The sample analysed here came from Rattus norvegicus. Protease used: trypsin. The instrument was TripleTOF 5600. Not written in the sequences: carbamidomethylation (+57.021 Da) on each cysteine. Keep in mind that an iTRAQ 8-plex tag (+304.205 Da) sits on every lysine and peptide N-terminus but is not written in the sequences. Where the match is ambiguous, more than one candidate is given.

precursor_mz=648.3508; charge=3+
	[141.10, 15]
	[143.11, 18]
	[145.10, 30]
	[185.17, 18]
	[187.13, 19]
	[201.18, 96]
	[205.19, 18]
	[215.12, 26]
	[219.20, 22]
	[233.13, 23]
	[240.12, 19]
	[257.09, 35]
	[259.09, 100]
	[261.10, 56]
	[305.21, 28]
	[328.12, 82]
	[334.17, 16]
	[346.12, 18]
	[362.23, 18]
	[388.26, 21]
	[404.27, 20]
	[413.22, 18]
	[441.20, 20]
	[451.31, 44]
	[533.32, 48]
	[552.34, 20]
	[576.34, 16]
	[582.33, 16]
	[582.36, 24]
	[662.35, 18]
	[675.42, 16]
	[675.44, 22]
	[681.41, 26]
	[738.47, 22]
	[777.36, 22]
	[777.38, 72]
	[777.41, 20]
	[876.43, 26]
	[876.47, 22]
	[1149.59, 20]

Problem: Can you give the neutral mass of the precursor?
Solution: That works out to 1942.031 Da: (m/z − 1.00728) × 3.

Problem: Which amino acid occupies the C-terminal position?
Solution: Lysine (K).

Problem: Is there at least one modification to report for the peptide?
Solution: No.

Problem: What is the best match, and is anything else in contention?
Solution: {"VEEDVASDLVMK": "very strong, 99%"}

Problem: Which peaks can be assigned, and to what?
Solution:
y1: 451.31
b2: 533.32
y2: 582.36
b3: 662.35
y3: 681.41
b4: 777.38
b5: 876.47

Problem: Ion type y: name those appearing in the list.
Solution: y1, y2 and y3.

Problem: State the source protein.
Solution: UDP-glucose:glycoprotein glucosyltransferase 1 (Uggt1, Q9JLA3), residues 938 to 949; it is shared, with other genes numbering 1.

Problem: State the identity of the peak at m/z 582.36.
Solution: For m/z 582.36, the assignment is y2: the last 2 residues (MK), charge 1+.

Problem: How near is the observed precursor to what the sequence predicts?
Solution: Taking 648.3587 as the calculated m/z, the error equals -12.2 ppm.